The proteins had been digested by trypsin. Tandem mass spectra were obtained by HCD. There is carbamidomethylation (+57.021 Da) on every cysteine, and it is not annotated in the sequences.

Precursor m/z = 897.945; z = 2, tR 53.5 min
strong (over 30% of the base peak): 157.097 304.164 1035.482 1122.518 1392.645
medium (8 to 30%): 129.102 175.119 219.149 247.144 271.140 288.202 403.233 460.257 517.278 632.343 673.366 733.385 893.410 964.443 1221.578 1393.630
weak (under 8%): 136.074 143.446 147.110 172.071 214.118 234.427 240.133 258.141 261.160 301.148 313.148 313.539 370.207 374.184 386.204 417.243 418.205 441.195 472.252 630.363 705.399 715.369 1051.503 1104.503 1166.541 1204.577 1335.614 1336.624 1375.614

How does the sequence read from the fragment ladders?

The precursor appears at m/z 897.945 with charge 2+; its neutral mass is 1793.875 Da.

In the y series, reading runs from the C-terminus and begins at water plus a proton (19.018):
y1 175.119: +156.101 = R
y2 288.202: +113.083 = L/I
y3 417.243: +129.041 = E
y5 632.343: +215.100 = a gap, perhaps N + T, or Q + S
y6 733.385: +101.042 = T
y7 893.410: +160.025 = C(+57.02)
y8 964.443: +71.033 = A
y9 1035.482: +71.039 = A
y10 1122.518: +87.036 = S
y11 1221.578: +99.060 = V
y12 1335.614: +114.036 = N
y13 1392.645: +57.031 = G
What remains between the final y ion and the whole peptide (MH+)? 402.24 = a gap, not read here

b ladder (N-terminus first), start = proton (1.007):
b 157.097: +156.090 = a gap, perhaps R, or G + V
b 304.164: +147.067 = F
b 403.233: +99.069 = V
b 460.257: +57.024 = G
b 673.366: +213.109 = a gap, perhaps G + R, or N + V

These singly charged ions give only part of the sequence: <gap 156.090>FVGNVSAACT<gap 215.100>ELR. Leu and Ile weigh the same, so both are written L.

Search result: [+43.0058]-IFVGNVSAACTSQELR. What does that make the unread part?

Gap 156.090 -> [+43.0058]-I (156.090)
Gap 215.100 -> SQ (215.091)
Its calculated mass is 1793.873 Da, and the precursor gives 1793.875.

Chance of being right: 99%
Fragment ions:
* 129.10 = a1
* 157.10 = b1
* 172.07 = internal GN
* 175.12 = y1
* 214.12 = internal NV
* 219.15 = internal FV-CO
* 240.13 = internal VSA-H2O
* 247.14 = internal FV
* 258.14 = internal VSA
* 271.14 = internal VGN
* 288.20 = y2
* 301.15 = internal NVS
* 304.16 = b2
* 370.21 = internal VGNV
* 403.23 = b3
* 417.24 = y3
* 418.21 = internal FVGN
* 460.26 = b4
* 632.34 = y5
* 673.37 = b6
* 715.37 = y6-H2O
* 733.39 = y6
* 893.41 = y7
* 964.44 = y8
* 1035.48 = y9
* 1104.50 = y10-H2O
* 1122.52 = y10
* 1204.58 = y11-NH3
* 1221.58 = y11
* 1335.61 = y12
* 1336.62 = y12 isotope
* 1375.61 = y13-NH3
* 1392.65 = y13